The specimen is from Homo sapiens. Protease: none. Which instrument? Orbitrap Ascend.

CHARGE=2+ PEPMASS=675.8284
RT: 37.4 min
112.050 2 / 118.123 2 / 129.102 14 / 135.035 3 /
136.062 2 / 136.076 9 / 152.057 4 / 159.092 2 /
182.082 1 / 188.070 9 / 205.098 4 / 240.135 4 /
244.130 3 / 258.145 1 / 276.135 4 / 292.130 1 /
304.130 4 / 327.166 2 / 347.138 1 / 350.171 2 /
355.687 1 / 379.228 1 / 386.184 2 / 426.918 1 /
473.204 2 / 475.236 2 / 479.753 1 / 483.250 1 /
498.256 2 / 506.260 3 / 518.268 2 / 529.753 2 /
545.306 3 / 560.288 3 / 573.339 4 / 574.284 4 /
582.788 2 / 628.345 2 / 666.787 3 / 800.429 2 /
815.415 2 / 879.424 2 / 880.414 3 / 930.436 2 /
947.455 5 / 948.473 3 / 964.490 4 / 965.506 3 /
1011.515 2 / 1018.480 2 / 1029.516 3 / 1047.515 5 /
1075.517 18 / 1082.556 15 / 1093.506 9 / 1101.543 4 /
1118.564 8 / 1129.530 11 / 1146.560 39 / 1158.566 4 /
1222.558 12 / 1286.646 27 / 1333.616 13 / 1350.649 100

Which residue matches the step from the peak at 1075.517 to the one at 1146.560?
For a gap of 71.043, the match is alanine (A), with residue mass 71.037.

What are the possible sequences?
KEVDRTAM[Oxidation]QAW
Confidence in the match: 99%

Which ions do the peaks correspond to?
imm. W 159.092; y1+ 205.098; b2-H2O+ 240.135; b2+ 258.145; y2+ 276.135; AM[Oxidation]Q internal 347.138; y3-H2O+ 386.184; b9-NH3++ 529.753; b5+ 628.345; b7+ 800.429; y7-CH4SO+ 815.415; y7+ 879.424; b8-NH3+ 930.436; b8+ 947.455; y9-CH4SO+ 1029.516; b9+ 1075.517; b10-CH4SO+ 1082.556; y9+ 1093.506; a10+ 1118.564; b10-NH3+ 1129.530; b10+ 1146.560; y10+ 1222.558; precursor+ 1350.649

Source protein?
Protein transport protein Sec31A (SEC31A, O94979), residues 4 to 14.

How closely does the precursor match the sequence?
Theory gives m/z 675.8272; the error is then +1.8 ppm.